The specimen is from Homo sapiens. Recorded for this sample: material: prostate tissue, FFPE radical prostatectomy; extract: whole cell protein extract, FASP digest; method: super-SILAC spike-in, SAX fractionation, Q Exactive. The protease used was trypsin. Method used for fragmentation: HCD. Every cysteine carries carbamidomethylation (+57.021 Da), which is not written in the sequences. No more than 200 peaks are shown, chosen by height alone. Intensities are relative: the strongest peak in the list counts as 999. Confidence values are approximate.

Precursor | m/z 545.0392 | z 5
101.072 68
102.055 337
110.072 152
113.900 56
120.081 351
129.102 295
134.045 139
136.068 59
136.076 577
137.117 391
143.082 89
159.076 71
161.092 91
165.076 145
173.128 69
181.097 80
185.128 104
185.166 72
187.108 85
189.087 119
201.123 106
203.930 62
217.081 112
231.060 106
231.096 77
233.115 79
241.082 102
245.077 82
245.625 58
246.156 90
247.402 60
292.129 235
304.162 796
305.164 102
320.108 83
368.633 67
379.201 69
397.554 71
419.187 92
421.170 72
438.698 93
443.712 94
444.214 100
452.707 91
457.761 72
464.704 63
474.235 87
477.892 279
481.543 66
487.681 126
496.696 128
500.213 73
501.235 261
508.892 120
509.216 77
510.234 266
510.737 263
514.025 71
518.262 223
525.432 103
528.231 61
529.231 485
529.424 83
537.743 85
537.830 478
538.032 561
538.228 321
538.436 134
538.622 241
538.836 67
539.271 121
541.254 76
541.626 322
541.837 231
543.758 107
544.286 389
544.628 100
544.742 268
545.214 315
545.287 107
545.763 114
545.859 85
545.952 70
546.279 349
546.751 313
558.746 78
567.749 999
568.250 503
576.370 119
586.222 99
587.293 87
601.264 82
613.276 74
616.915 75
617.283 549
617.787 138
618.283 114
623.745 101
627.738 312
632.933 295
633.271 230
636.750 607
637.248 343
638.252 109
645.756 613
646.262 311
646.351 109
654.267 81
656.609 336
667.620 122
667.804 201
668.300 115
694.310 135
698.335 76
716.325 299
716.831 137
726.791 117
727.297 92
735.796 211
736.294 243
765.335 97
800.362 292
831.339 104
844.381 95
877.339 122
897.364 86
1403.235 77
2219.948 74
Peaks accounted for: y2 304.162, y3 419.187, y4 518.262, y5 646.351, y8^2 510.234, y9^2 567.749, y10^2 617.283, y11^2 667.804, y12^2 716.325, y12^3 477.892, b2 217.081, b11^2 645.756, y4-NH3 501.235, y6-H2O^2 379.201, y7-H2O^2 443.712, y7-NH3^2 444.214, y9-H2O^2 558.746, b10-H2O^2 586.222, b11-H2O^2 636.750, b13-H2O^2 735.796, b13-NH3^2 736.294, a1 102.055, a2 189.087, precursor-NH3^5 541.626, internal PTVDD 528.231, Imm-H 110.072, y2 isotope 305.164, y8^2 isotope 510.737, y9^2 isotope 568.250, y10^2 isotope 617.787, y10^2 2nd isotope 618.283, b11-H2O^2 isotope 637.248, b11^2 isotope 646.262, y11^2 isotope 668.300, y12^2 isotope 716.831
What it could be: {"ESDRCTSHSETPTVDDEEKVDER": 0.90}
Mods: only the fixed ones | Precursor error: +4.7 ppm | Matched intensity: 40% | Backbone bonds with an ion: 10 of 22 | From protein: Supervillin (SVIL, O95425) | Residues: 667-689 | Organism: Homo sapiens | Measured neutral mass: 2720.160 Da